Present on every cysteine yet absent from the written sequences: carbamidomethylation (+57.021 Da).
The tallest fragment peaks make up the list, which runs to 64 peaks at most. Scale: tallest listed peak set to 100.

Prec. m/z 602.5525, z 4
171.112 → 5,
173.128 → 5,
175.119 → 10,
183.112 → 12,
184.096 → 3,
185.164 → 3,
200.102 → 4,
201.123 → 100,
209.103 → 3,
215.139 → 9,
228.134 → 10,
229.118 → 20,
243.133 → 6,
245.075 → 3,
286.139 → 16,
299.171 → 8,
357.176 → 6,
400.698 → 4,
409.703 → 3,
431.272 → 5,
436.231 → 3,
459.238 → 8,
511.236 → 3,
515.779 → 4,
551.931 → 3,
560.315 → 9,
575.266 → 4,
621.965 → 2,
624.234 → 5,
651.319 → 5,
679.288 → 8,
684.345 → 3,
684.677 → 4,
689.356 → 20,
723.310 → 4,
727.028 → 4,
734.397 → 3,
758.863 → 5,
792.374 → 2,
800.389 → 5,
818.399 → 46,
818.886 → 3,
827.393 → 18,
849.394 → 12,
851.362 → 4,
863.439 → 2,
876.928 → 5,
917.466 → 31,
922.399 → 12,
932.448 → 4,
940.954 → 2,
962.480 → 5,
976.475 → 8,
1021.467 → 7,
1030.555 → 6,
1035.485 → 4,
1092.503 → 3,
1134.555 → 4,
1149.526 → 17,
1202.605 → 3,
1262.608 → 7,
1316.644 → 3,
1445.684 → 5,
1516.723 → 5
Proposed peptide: DLGAVAQVHAENGDIVEEEQKR (prob. 0.99)
Mass error: +1.4 ppm; Intensity explained: 75%; Bond coverage: 19 of 21; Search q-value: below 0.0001; Observed mass: 2406.181 Da
Matched peaks:
171.112 → 5 <internal-LG>,
173.128 → 5 <unknown>,
175.119 → 10 <y1>,
183.112 → 12 <unknown>,
184.096 → 3 <unknown>,
185.164 → 3 <unknown>,
200.102 → 4 <internal-AQ>,
201.123 → 100 <a2>,
209.103 → 3 <internal-HA>,
215.139 → 9 <unknown>,
228.134 → 10 <internal-QV>,
229.118 → 20 <b2>,
243.133 → 6 <unknown>,
245.075 → 3 <unknown>,
286.139 → 16 <b3>,
299.171 → 8 <internal-VAQ>,
357.176 → 6 <b4>,
400.698 → 4 <y6-H2O 2+>,
409.703 → 3 <y6 2+>,
431.272 → 5 <y3>,
436.231 → 3 <internal-AQVH>,
459.238 → 8 <y7 2+>,
511.236 → 3 <unknown>,
515.779 → 4 <y8 2+>,
551.931 → 3 <y14 3+>,
560.315 → 9 <y4>,
575.266 → 4 <unknown>,
621.965 → 2 <unknown>,
624.234 → 5 <unknown>,
651.319 → 5 <y17 3+>,
679.288 → 8 <unknown>,
684.345 → 3 <y18 3+>,
684.677 → 4 <y18 3+ iso1>,
689.356 → 20 <y5>,
723.310 → 4 <unknown>,
727.028 → 4 <y20 3+>,
734.397 → 3 <unknown>,
758.863 → 5 <y13 2+>,
792.374 → 2 <unknown>,
800.389 → 5 <y6-H2O>,
818.399 → 46 <y6>,
818.886 → 3 <y14-NH3 2+>,
827.393 → 18 <y14 2+>,
849.394 → 12 <unknown>,
851.362 → 4 <unknown>,
863.439 → 2 <unknown>,
876.928 → 5 <y15 2+>,
917.466 → 31 <y7>,
922.399 → 12 <unknown>,
932.448 → 4 <y16-NH3 2+>,
940.954 → 2 <y16 2+>,
962.480 → 5 <unknown>,
976.475 → 8 <y17 2+>,
1021.467 → 7 <unknown>,
1030.555 → 6 <y8>,
1035.485 → 4 <unknown>,
1092.503 → 3 <unknown>,
1134.555 → 4 <unknown>,
1149.526 → 17 <unknown>,
1202.605 → 3 <y10>,
1262.608 → 7 <b13>,
1316.644 → 3 <y11>,
1445.684 → 5 <y12>,
1516.723 → 5 <y13>

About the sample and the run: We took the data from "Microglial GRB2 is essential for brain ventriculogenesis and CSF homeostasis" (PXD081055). Sample origin: Mus musculus. Recorded for this sample: material: whole brain; genotype: microglia-specific Grb2 knockout (Cx3cr1-Cre Grb2 fl/fl); health: hydrocephalus. Protease for the digest: trypsin. Measured on Q Exactive Plus (HCD).